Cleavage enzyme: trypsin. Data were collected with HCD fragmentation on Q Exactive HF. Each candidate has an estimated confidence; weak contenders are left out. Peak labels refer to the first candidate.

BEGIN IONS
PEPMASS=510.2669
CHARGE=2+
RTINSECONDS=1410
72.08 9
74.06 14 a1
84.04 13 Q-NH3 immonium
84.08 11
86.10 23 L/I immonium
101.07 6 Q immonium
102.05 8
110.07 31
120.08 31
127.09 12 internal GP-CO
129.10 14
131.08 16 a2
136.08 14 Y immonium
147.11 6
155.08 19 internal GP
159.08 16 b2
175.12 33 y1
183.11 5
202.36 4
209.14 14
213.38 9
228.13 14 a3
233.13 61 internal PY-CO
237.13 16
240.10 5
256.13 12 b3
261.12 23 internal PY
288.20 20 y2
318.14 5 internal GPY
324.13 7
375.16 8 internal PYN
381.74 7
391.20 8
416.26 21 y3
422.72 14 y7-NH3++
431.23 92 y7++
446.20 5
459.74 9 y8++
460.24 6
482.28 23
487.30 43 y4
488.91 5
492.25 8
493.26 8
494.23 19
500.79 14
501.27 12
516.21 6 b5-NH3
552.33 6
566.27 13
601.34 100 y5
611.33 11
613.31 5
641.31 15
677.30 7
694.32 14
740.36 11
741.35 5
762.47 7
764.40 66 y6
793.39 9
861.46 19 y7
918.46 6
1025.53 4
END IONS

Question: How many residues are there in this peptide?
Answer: 9 residues in total.

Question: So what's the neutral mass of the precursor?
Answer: The m/z less the proton mass (1.00728), all multiplied by 2, is 1018.519 Da.

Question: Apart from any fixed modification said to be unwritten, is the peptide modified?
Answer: No, none to report.

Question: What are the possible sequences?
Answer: TGPYNAQIR - 99%

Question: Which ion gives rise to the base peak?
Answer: m/z 601.34, ion y5, the last 5 residues (NAQIR), charge 1+.

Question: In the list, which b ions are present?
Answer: b2 and b3.

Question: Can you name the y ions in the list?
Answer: y1, y2, y3, y4, y5, y6, y7 and y8.

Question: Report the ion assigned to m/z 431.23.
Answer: The peak at m/z 431.23 is y7++: the last 7 residues (PYNAQIR), charge 2+.